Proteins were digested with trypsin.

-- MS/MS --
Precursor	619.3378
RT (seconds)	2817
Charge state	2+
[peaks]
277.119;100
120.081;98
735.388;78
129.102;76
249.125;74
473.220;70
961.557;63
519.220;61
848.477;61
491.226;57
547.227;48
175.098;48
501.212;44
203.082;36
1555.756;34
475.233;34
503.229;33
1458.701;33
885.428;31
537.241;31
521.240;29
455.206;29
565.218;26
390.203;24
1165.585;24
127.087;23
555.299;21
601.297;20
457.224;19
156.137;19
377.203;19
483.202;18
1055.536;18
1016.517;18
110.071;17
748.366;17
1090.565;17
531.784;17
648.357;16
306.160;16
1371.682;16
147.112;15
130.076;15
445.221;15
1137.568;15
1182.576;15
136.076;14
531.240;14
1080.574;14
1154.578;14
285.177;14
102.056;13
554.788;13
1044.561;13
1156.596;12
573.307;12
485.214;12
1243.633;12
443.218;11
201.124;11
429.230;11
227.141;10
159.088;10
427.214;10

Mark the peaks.
y1 +K 147.112
y3 +TE 377.203
y6 +SAL 648.357
y7 +S 735.388
y8 +L 848.477
y9 +L 961.557
b2 +FE 277.119
b3 +L 390.203
y1-H2O 129.102
a2 249.125
immonium E 102.056
immonium F 120.081

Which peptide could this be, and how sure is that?
FELLSSALTEK, probability 99%

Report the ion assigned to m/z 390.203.
Identity of m/z 390.203: b3 - the first 3 residues (FEL), charge 1+.

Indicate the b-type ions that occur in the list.
b2 and b3.

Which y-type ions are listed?
y1, y3, y6, y7, y8 and y9.